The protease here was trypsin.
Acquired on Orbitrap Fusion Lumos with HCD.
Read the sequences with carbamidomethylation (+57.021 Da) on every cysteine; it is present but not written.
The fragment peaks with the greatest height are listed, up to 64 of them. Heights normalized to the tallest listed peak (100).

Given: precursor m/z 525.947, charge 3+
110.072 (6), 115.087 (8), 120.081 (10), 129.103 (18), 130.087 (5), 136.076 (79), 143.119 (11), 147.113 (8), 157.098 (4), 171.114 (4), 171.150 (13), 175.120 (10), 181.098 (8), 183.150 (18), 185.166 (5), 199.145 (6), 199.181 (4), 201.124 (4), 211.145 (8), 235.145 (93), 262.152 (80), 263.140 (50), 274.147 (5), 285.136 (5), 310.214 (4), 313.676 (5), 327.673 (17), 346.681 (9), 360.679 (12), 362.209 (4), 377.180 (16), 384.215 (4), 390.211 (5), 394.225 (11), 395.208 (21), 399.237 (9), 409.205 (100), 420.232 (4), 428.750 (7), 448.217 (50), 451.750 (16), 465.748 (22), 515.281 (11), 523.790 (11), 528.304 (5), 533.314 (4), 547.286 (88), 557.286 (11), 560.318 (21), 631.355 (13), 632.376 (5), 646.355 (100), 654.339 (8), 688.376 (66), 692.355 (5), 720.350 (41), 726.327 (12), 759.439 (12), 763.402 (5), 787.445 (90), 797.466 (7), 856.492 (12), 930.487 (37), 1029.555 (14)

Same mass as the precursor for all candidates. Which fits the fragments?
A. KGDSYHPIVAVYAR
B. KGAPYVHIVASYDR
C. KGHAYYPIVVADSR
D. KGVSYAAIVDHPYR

Candidate C, KGHAYYPIVVADSR.

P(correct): 0.99
Marked peaks: y1 +R 175.120, y2 +S 262.152, y3 +D 377.180, y4 +A 448.217, y5 +V 547.286, y5^2 274.147, y6 +V 646.355, y7 +I 759.439, y8 +P 856.492, y8^2 428.750, b4 394.225, b5 +Y 557.286, b6 +Y 720.350, b6^2 360.679, b7^2 +P 409.205, b8 +I 930.487, b8^2 465.748, b9 +V 1029.555, b9^2 515.281, b13-H2O^2 692.355, internal VA-CO 143.119, internal VA 171.114, internal VV-CO 171.150, internal PI-CO 183.150, internal VV 199.145, internal PI 211.145, internal PIV 310.214, immonium H 110.072, immonium Y 136.076
Looks chimeric with: YVVGAGINTR/2 at m/z 525.29, with b2 263.140, b3 362.209, y3 390.211, y5 560.318, y6 631.355, y7 688.376, y8 787.445